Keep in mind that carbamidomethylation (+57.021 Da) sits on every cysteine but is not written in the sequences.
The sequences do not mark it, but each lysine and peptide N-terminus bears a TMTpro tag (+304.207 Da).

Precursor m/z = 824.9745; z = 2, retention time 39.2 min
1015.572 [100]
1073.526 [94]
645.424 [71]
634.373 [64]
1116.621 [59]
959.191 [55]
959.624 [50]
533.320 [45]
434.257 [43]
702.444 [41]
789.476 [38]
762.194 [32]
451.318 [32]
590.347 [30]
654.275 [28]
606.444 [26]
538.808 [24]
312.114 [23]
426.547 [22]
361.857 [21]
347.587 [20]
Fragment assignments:
451.318	y1
645.424	y3
702.444	y4
789.476	y5
1015.572	y7
1116.621	y8
434.257	b1
533.320	b2
634.373	b3
Candidate: EVTPESGPPK
ID confidence: almost certain, 99%
Mods: only the fixed ones; Chemical formula: C61[13C]14H123N13[15N]4O23; Monoisotopic mass: 1647.9329 Da; Mass error: +0.9 ppm; Intensity explained: 54%; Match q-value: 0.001; Protein: 28S rRNA (cytosine(4447)-C(5))-methyltransferase (NOP2, P46087); Position in protein: 193-202; Organism: Homo sapiens; Stretches of unproven order: P4-E5

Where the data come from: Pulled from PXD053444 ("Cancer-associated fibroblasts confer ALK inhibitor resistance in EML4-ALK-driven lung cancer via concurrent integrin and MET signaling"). Sampled organism(s): Homo sapiens. Experimental condition: run type: fraction series; extract: whole proteome (no phospho-enrichment); tmt channels: vehicle (DMSO) or ALK inhibitor (AL1), monoculture or coculture with fibroblasts, 4 replicates each; fraction: 09. Protein digestion was performed with trypsin. The peptides were measured on Q Exactive.